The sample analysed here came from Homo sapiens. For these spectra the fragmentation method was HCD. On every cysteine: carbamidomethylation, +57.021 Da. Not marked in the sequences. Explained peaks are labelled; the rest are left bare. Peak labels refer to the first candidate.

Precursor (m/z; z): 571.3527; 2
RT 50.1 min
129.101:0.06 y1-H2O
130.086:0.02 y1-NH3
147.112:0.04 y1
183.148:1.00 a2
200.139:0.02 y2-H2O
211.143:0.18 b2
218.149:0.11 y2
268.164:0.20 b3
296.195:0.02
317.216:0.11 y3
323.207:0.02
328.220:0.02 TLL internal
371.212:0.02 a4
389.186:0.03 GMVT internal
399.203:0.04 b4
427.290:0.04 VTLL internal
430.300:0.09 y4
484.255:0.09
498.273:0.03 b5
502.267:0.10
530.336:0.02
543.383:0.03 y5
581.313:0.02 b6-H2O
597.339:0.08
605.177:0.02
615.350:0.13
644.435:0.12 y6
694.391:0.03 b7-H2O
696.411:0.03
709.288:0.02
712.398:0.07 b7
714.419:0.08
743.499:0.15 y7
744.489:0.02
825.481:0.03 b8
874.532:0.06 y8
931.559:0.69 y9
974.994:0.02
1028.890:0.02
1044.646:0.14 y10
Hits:
1. PIGMVTLLVAK (confidence 0.99)
Theoretical neutral mass: 1140.6941 Da; Bonds covered: 10 of 10; Protein: Sorbitol dehydrogenase (SORD, Q00796); Organism: Homo sapiens; Measured neutral mass: 1140.691 Da